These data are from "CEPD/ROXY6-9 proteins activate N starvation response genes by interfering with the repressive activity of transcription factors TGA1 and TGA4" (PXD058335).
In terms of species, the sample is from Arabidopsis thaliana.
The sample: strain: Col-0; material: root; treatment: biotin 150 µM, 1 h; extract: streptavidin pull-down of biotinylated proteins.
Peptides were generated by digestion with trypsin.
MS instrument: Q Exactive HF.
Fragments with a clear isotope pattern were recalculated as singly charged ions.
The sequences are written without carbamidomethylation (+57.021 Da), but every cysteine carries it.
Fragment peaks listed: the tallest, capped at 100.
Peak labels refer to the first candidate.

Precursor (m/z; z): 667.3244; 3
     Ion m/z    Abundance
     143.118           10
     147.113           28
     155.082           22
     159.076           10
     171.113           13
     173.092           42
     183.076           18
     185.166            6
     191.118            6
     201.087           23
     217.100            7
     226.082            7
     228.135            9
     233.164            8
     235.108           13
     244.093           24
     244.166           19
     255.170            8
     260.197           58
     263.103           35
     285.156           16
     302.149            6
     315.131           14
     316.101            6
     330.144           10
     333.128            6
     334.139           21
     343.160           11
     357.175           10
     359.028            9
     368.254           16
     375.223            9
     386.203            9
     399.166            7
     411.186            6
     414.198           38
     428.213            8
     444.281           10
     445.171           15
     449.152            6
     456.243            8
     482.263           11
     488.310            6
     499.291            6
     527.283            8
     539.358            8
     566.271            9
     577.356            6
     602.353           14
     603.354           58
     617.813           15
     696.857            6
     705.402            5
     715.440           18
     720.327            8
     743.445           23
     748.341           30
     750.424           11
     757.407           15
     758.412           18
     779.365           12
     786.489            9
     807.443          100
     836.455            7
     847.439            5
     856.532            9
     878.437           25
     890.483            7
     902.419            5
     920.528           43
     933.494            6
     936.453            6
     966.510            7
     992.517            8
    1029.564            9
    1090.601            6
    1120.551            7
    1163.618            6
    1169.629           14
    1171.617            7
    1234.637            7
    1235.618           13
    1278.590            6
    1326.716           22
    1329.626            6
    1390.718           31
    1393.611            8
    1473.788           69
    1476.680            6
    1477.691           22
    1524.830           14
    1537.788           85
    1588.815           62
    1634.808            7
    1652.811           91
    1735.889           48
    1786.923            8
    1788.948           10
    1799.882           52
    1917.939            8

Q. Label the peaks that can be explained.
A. 147.113 is y1 +K, 260.197 is y2 +L, 375.223 is y3 +D, 488.310 is y4 +L, 602.353 is y5 +N, 715.440 is y6 +I, 617.813 is y11++, 1390.718 is y12 +R, 1537.788 is y13 +F, 1652.811 is y14 +D, 1799.882 is y15 +F, 201.087 is b2 +EA, 1326.716 is y12-CH4SO, 1473.788 is y13-CH4SO, 1588.815 is y14-CH4SO, 1634.808 is y14-H2O, 1735.889 is y15-CH4SO, 183.076 is b2-H2O, 330.144 is b3-H2O, 445.171 is b4-H2O, 748.341 is b6-H2O, 902.419 is b8-H2O, 173.092 is a2, 334.139 is internal-AFD, 343.160 is internal-NLD, 449.152 is internal-PGM[+15.9949]M[+15.9949], 456.243 is internal-INLD, 566.271 is internal-FDFR

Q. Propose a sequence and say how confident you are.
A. EAFDFRPGM[+15.9949]M[+15.9949]AINLDLK
Conf.: very high

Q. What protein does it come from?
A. S-adenosylmethionine synthase 3 (METK3, Q9SJL8), residues 339 to 355.

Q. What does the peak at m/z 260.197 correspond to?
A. The m/z 260.197 peak is y2, meaning the last 2 residues (LK), charge 1+.

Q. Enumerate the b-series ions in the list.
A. b2.

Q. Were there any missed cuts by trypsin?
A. Missed sites: 0.